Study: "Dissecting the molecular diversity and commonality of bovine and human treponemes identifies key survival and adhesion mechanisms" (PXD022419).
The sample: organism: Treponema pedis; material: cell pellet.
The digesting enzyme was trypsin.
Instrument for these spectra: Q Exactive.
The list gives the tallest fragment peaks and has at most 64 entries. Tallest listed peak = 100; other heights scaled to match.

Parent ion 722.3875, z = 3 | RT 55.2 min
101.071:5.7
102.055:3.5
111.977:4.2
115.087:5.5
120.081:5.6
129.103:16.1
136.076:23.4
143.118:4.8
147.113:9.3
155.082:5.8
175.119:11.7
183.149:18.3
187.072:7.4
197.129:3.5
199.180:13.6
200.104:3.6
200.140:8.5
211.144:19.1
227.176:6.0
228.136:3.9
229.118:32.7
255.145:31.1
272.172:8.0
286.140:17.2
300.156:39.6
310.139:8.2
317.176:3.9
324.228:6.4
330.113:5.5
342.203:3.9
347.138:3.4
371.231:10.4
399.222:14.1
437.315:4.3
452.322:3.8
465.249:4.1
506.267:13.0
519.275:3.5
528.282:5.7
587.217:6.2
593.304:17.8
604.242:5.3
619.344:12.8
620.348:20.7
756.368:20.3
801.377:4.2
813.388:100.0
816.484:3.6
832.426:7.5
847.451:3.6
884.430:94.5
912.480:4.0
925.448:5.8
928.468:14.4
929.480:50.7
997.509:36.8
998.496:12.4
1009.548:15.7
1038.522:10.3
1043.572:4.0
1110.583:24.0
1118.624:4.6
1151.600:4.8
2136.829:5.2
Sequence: QAM[Oxidation]QEKPLILLAGYSAYPR - 99%
Elemental formula: C98H157N25O28S
Monoisotopic mass: 2164.1351 Da
Mass error: +2.6 ppm
Matched intensity: 58%
Backbone bonds with an ion: 12 of 18
Source protein: Serine hydroxymethyltransferase (glyA, S6A353)
Location: 223-241
Precursor neutral mass: 2164.141 Da
Residues whose order the peaks leave open: Q1-A2, Q4-E5, K6-I9, A16-Y17
Peak annotations: 101.071 (a1); 102.055 (immonium E); 136.076 (immonium Y); 175.119 (y1); 183.149 (internal-PL-CO); 199.180 (internal-LI-CO); 200.104 (b2); 211.144 (internal-PL); 227.176 (internal-LI); 255.145 (y2-NH3); 272.172 (y2); 324.228 (internal-PLI); 330.113 (b3-NH3); 347.138 (b3); 437.315 (internal-PLIL); 452.322 (internal-KPLI); 506.267 (y4); 519.275 (b9-H2O++); 528.282 (b9++); 587.217 (b5-NH3); 593.304 (y5); 604.242 (b5); 756.368 (y6); 813.388 (y7); 884.430 (y8); 925.448 (b8-NH3); 997.509 (y9); 1038.522 (b9-NH3); 1110.583 (y10); 1151.600 (b10-NH3)